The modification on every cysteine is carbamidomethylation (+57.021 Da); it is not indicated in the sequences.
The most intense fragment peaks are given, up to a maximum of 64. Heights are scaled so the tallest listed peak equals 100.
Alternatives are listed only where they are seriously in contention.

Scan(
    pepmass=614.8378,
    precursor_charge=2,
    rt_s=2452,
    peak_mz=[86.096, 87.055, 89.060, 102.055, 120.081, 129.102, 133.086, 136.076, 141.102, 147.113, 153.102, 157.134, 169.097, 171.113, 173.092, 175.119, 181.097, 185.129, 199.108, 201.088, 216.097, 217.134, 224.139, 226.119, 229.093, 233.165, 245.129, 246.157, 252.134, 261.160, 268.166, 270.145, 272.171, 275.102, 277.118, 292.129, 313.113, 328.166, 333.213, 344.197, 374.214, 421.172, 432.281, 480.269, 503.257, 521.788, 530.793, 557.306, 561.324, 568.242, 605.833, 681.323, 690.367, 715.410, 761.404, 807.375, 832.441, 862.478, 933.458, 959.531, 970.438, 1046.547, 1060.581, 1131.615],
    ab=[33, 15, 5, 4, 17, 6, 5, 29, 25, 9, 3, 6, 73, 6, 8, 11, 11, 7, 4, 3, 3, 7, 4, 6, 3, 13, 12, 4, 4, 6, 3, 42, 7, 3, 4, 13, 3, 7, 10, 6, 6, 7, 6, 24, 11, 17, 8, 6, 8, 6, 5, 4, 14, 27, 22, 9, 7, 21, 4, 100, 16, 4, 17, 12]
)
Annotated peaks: imm. L/I (86.096); imm. E (102.055); imm. F (120.081); a2 (141.102); b2 (169.097); internal-TP-CO (171.113); internal-AT (173.092); y1 (175.119); internal-TP-H2O (181.097); internal-TP (199.108); internal-PF-CO (217.134); internal-PF (245.129); y2 (246.157); b3-H2O (252.134); b3 (270.145); internal-PFV (344.197); y3 (374.214); y8(2+) (480.269); y4 (503.257); y9-H2O(2+) (521.788); y9(2+) (530.793); y10-H2O(2+) (557.306); precursor-H2O(2+) (605.833); y6 (715.410); y7 (862.478); y8 (959.531); y9 (1060.581); y10 (1131.615)
Candidates:
  PATPFVLEQAR (99%)
PTMs: none; Calculated monoisotopic mass: 1227.6612 Da; Mass error: -0.1 ppm; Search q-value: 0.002; From protein: Slr1506 protein (slr1506, P73946); Residues: 478-488; Taxon: Synechocystis sp.; Peptide ends: one end was not made by the enzyme; Order taken from the database: V6-L7

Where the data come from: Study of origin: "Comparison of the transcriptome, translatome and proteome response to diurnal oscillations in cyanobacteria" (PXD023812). Taxon: Synechocystis sp. PCC 6803 substr. GT-I. Experimental condition: strain: PCC 6803 substrain GT-I; material: cells; medium: BG-11; setting: turbidostat photobioreactor, artificial day-night light regime, 7% CO2. The protein sample was treated with trypsin for digestion. The instrument in this experiment was Q Exactive HF; ions were fragmented by HCD.